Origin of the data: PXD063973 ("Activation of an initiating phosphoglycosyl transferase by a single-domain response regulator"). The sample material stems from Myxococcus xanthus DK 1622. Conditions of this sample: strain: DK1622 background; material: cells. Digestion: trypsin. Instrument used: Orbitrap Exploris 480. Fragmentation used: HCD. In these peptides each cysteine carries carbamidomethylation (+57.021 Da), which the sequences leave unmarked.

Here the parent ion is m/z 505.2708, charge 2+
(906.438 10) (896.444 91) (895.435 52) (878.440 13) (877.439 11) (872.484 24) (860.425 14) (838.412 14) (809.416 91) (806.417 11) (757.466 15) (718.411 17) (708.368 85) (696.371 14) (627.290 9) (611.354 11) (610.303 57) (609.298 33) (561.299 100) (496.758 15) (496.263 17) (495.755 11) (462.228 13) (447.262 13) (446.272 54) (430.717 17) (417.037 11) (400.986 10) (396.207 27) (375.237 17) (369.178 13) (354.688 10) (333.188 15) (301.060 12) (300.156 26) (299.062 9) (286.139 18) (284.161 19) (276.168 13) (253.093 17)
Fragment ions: y2 +TR = 276.168, y3 +V = 375.237, y4 +A = 446.272, y5 +D = 561.299, y6 +F = 708.368, y6++ = 354.688, y7 +T = 809.416, y8 +S = 896.444, y7-H2O++ = 396.207, y8-H2O = 878.440, b3-H2O = 284.161, precursor-H2O++ = 496.263, precursor-NH3++ = 496.758, internal DAV = 286.139
Rank 1: LSTFDAVTR (99%)
Mods: none
Elemental formula: C44H72N12O15
Calculated mass: 1008.5240 Da
Precursor mass error: +3.0 ppm
From protein: tRNA pseudouridine synthase D (truD, Q1D5D5)
Residues: 36-44
Measured neutral mass: 1008.527 Da
Likely co-fragmented peptide: LGEVFETGR, charge 2, m/z 504.26; its peaks: b3 = 300.156, y3 = 333.188, y4 = 462.228, y5 = 609.298